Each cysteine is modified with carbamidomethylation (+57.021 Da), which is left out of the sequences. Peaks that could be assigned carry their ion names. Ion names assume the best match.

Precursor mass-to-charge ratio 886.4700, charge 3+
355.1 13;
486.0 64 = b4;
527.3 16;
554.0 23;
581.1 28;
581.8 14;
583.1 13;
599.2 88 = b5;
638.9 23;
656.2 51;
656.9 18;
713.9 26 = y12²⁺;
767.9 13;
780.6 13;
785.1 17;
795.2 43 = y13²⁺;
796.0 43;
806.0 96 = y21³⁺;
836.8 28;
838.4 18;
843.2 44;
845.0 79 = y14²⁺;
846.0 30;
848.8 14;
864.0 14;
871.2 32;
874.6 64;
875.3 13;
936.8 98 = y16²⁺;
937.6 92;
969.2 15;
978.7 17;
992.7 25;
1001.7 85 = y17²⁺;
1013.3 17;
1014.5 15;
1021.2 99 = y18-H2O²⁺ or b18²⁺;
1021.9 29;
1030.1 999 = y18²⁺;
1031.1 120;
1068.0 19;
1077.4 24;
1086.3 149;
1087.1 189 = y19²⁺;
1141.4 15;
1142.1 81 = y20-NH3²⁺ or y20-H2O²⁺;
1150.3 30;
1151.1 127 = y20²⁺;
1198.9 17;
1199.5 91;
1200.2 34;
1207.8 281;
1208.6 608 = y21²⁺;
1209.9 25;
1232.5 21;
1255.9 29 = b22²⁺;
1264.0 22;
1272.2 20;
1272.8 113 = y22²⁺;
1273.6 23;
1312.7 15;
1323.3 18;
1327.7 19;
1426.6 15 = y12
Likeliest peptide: IEDQLGELAVYDGLKSFYNLKNK 0.99
Molecular formula: C121H189N29O38; Monoisotopic mass: 2656.3748 Da; Share of listed intensity explained: 63%; Cleavages seen: 11 of 22; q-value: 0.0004; From protein: Enolase (eno, A0A2T5IN80); Position in protein: 410-432; Organism: Trichococcus patagoniensis; Measured neutral mass: 2656.388 Da

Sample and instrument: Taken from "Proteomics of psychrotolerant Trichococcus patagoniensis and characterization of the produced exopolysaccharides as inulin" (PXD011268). The sample comes from Trichococcus patagoniensis. Sample conditions: strain: DSM 18806T; material: cells; treatment: growth at 30 °C; extract: French press lysate, in-gel tryptic digest; fraction: gel slice b. Proteins were subjected to digestion with trypsin. Data were collected with CID fragmentation on LTQ Orbitrap. Low-resolution MS/MS; allow 0.5 m/z on fragment masses.